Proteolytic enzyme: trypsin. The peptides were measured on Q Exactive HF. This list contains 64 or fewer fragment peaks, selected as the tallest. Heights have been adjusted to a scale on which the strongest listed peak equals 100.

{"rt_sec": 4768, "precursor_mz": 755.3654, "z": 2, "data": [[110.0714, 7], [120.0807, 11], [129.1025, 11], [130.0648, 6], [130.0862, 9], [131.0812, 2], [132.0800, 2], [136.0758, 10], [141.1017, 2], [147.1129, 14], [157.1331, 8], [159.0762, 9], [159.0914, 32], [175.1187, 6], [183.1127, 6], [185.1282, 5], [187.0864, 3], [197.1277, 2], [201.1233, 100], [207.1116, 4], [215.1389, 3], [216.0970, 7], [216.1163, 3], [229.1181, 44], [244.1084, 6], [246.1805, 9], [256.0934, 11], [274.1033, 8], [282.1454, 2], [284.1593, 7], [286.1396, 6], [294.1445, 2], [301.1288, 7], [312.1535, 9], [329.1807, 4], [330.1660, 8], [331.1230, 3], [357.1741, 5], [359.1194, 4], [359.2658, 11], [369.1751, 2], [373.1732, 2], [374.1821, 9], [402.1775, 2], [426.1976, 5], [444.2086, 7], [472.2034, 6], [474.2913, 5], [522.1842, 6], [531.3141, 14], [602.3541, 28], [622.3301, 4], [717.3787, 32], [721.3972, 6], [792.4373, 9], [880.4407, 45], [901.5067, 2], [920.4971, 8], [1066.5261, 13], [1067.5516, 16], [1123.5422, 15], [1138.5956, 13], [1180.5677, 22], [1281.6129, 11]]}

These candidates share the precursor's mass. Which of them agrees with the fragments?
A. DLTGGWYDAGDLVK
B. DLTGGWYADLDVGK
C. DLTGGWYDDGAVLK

A, sequence DLTGGWYDAGDLVK.

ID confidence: firm
Matched peaks: 147.1129 is y1, 246.1805 is y2, 359.2658 is y3, 474.2913 is y4, 531.3141 is y5, 602.3541 is y6, 717.3787 is y7, 880.4407 is y8, 1066.5261 is y9, 1123.5422 is y10, 1180.5677 is y11, 1281.6129 is y12, 229.1181 is b2, 330.1660 is b3, 444.2086 is b5, 129.1025 is y1-H2O, 130.0862 is y1-NH3, 312.1535 is b3-H2O, 369.1751 is b4-H2O, 426.1976 is b5-H2O, 201.1233 is a2, 131.0812 is internal TG-CO, 159.0762 is internal TG, 197.1277 is internal LT-H2O, 215.1389 is internal LT, 216.0970 is internal TGG, 244.1084 is internal GW, 286.1396 is internal GDL, 301.1288 is internal GGW, 329.1807 is internal LTGG, 357.1741 is internal AGDL, 359.1194 is internal DAGD, 402.1775 is internal TGGW, 136.0758 is Imm-Y, 159.0914 is Imm-W
Another precursor seems to contribute: DSAVAFQAVAAFSAR [z=2] - 175.1187 is y1, 274.1033 is b3, 373.1732 is b4, 622.3301 is y6, 721.3972 is y7, 792.4373 is y8, 920.4971 is y9, 1138.5956 is y11